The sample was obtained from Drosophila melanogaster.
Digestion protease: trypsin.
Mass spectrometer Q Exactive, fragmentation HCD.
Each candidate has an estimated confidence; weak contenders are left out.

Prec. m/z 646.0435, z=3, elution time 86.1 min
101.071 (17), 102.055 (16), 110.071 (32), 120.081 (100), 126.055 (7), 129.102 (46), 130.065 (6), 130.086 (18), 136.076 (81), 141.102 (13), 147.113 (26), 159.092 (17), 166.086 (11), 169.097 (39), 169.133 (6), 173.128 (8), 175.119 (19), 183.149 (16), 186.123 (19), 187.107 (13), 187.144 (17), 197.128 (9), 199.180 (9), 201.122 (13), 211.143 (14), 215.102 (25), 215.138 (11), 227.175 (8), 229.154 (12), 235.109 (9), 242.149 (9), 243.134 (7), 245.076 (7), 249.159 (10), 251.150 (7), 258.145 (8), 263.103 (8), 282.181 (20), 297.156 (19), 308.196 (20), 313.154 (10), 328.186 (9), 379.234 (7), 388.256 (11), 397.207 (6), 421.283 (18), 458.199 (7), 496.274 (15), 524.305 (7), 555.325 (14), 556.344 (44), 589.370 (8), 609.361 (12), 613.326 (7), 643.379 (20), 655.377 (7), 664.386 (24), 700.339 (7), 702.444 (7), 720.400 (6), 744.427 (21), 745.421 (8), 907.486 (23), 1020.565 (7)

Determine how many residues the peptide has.
18 amino acid residues.

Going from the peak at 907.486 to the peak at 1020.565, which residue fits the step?
The difference is 113.079, which corresponds to leucine or isoleucine (L/I), residue mass 113.084.

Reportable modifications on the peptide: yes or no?
None.

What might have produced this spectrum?
VDLPALPPLLYTSPAQLK
Match confidence: secure

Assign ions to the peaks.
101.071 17 Q immonium
102.055 16 unknown
110.071 32 unknown
120.081 100 unknown
126.055 7 unknown
129.102 46 y1-18
130.065 6 unknown
130.086 18 y1-17
136.076 81 Y immonium
141.102 13 unknown
147.113 26 y1
159.092 17 unknown
166.086 11 unknown
169.097 39 unknown
169.133 6 unknown
173.128 8 unknown
175.119 19 unknown
183.149 16 unknown
186.123 19 unknown
187.107 13 a2
187.144 17 unknown
197.128 9 unknown
199.180 9 unknown
201.122 13 unknown
211.143 14 unknown
215.102 25 b2
215.138 11 unknown
227.175 8 unknown
229.154 12 unknown
235.109 9 unknown
242.149 9 unknown
243.134 7 unknown
245.076 7 unknown
249.159 10 unknown
251.150 7 unknown
258.145 8 unknown
263.103 8 unknown
282.181 20 int LPA
297.156 19 int PAQ
308.196 20 int LPP
313.154 10 unknown
328.186 9 b3
379.234 7 int PALP
388.256 11 y3
397.207 6 int DLPA
421.283 18 int LPPL
458.199 7 unknown
496.274 15 b5
524.305 7 unknown
555.325 14 unknown
556.344 44 y5
589.370 8 int PALPPL
609.361 12 b6
613.326 7 unknown
643.379 20 y6
655.377 7 y12-18^2+
664.386 24 y12^2+
700.339 7 unknown
702.444 7 unknown
720.400 6 unknown
744.427 21 y7
745.421 8 unknown
907.486 23 y8
1020.565 7 y9